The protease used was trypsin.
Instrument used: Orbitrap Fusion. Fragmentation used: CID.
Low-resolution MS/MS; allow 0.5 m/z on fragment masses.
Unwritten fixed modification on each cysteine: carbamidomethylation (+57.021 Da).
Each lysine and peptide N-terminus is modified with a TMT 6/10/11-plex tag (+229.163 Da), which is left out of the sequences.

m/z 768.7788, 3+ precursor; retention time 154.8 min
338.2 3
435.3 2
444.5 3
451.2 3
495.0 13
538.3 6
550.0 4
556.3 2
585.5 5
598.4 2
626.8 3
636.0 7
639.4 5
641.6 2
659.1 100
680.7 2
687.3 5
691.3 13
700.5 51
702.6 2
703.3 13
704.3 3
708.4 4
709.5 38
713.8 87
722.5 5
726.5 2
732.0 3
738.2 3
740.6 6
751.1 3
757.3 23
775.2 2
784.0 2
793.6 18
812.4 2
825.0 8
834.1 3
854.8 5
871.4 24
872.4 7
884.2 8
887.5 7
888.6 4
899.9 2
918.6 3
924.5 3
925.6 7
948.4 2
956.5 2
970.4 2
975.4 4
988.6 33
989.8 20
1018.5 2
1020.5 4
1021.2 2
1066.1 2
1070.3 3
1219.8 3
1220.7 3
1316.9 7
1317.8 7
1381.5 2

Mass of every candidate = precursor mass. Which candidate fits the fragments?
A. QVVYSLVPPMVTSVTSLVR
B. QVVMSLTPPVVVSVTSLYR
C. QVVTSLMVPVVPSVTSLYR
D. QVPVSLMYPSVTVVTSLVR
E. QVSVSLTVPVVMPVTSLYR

B, sequence QVVMSLTPPVVVSVTSLYR. Count the b and y ions that match: 4 for A, 15 for B, 12 for C, 3 for D and 8 for E.

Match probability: 0.99
Fragment ions:
* 338.2 = y2
* 451.2 = y3
* 495.0 = b7²⁺
* 538.3 = y4
* 556.3 = b3
* 639.4 = y5
* 641.6 = b10²⁺
* 659.1 = y12²⁺
* 691.3 = b11²⁺
* 700.5 = y13-H2O²⁺
* 709.5 = y13²⁺
* 740.6 = b12²⁺
* 784.0 = b13²⁺
* 884.2 = b15²⁺
* 887.5 = b6
* 888.6 = b6 M+1
* 988.6 = b7
* 1219.8 = y11